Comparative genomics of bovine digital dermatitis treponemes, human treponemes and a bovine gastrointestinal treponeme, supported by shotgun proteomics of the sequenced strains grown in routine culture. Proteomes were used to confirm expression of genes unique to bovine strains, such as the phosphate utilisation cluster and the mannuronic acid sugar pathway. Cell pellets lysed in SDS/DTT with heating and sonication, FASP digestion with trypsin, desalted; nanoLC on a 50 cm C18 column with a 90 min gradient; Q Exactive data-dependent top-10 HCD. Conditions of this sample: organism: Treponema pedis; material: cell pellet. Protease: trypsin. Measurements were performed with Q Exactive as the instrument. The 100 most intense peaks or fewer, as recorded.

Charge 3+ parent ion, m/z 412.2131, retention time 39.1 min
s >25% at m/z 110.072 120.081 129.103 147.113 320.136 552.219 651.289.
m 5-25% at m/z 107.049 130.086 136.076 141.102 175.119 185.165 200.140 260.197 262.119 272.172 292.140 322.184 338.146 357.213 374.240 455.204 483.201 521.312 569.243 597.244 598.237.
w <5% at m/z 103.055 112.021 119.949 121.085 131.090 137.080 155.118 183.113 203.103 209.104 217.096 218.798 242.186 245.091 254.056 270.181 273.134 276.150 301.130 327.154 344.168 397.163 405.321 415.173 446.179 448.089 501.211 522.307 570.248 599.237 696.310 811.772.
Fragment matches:
y1 147.113
y2 260.197
y3 374.240
y4 521.312
b3 338.146
b4 501.211
y1-H2O 129.103
y1-NH3 130.086
y2-H2O 242.186
y3-NH3 357.213
b3-H2O 320.136
b4-H2O 483.201
b5-H2O 597.244
b6-H2O 696.310
int(AH) 209.104
int(FN) 262.119
int(HY-CO) 273.134
int(HY) 301.130
int(HYN) 415.173
immonium H 110.072
immonium F 120.081
immonium Y 136.076
immonium F iso1 121.085
y1-NH3 iso1 131.090
immonium Y iso1 137.080
Call: EAHYNVFNLK
Confidence: 0.99
Other possibilities: none
PTMs: none
Matched intensity: 66%
Bonds covered: 6 of 9
Stretches of unproven order: E1-H3, N5-V6